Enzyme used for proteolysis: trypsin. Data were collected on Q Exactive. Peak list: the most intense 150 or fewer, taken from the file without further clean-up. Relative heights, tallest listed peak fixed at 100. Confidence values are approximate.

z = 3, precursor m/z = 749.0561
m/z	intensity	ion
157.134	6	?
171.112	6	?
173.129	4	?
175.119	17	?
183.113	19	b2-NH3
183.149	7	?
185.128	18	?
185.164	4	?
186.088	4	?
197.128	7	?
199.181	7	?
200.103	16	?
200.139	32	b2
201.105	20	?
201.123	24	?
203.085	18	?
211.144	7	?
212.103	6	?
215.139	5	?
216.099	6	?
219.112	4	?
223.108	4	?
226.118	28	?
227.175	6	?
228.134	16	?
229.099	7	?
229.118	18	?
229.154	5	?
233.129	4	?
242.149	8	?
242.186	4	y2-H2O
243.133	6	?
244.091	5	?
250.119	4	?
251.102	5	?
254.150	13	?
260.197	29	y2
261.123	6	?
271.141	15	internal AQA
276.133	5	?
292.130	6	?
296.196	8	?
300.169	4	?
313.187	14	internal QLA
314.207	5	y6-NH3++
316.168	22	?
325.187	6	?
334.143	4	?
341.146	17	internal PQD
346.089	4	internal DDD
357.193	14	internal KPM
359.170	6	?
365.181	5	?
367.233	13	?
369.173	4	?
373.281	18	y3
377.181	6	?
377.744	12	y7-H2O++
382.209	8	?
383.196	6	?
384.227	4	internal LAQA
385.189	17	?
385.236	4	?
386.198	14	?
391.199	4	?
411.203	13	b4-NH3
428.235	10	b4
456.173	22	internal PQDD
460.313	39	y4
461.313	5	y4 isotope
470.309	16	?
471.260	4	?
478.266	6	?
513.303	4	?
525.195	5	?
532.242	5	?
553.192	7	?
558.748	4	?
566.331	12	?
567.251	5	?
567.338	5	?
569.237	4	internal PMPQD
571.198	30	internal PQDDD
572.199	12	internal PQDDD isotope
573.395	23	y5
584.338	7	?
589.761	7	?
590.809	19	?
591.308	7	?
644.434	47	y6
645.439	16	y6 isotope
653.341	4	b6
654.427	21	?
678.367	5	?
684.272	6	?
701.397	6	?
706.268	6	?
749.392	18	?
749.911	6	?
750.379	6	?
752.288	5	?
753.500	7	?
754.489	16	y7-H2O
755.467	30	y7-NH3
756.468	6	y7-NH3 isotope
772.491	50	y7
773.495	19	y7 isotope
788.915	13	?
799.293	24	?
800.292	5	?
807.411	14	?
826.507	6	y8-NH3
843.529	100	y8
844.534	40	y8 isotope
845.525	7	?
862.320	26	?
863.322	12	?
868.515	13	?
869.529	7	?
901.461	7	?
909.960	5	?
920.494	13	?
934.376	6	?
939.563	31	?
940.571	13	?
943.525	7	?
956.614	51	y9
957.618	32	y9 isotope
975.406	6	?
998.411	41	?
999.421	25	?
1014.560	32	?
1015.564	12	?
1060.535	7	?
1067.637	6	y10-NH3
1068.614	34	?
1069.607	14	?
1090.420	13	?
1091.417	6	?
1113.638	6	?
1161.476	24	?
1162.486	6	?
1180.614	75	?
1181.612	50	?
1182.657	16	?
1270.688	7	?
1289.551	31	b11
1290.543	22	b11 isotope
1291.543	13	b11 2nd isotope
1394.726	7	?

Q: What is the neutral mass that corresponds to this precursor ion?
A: 2244.146 Da. Working: subtract the proton mass 1.00728 from the m/z, then multiply by 3.

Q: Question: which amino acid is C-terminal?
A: K = lysine.

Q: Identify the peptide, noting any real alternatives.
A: AKPMPQDDDYQLAQALSLLK (confidence 0.99)
Another precursor seems to contribute: MALLEADVALPVVR [z=2] - y1 (175.12), b2 (203.09), b3 (316.17), y4 (470.31), y6 (654.43), y7 (753.50), y9 (939.56)